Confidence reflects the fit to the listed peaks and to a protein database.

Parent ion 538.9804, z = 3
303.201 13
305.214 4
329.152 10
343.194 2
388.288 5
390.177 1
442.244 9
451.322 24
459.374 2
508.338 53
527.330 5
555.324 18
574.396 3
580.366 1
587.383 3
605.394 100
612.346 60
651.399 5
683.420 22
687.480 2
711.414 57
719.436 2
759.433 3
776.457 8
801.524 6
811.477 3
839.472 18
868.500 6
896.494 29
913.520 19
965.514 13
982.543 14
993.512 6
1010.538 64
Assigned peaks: 605.394 -> y3 | 1010.538 -> b10 | 612.346 -> b6 | 711.414 -> b7 | 508.338 -> y2 | 896.494 -> b9 | 451.322 -> y1 | 683.420 -> a7 | 839.472 -> b8 | 555.324 -> b5 | 982.543 -> a10 | 303.201 -> y3^2+ | 442.244 -> b4 | 776.457 -> y5 | 993.512 -> b10-NH3 | 868.500 -> a9 | 527.330 -> a5 | 305.214 -> cleaved tag | 587.383 -> y3-H2O | 811.477 -> a8 | 759.433 -> y5-NH3 | 719.436 -> y4
Ranked matches:
#1 RGDIIGVQGNPGK(+304.21) (0.99)
Error: +1.2 ppm
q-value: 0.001
Source protein: Lysine--tRNA ligase (KARS1, Q15046)
Residues: 178-190
Taxon: Homo sapiens
Precursor neutral mass: 1613.919 Da
Order not shown by the fragments: R1-I4

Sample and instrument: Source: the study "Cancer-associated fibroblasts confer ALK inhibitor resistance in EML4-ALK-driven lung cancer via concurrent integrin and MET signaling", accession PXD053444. Sample species: Homo sapiens. Proteins were subjected to digestion with trypsin. The mass spectrometer used for acquisition was Q Exactive.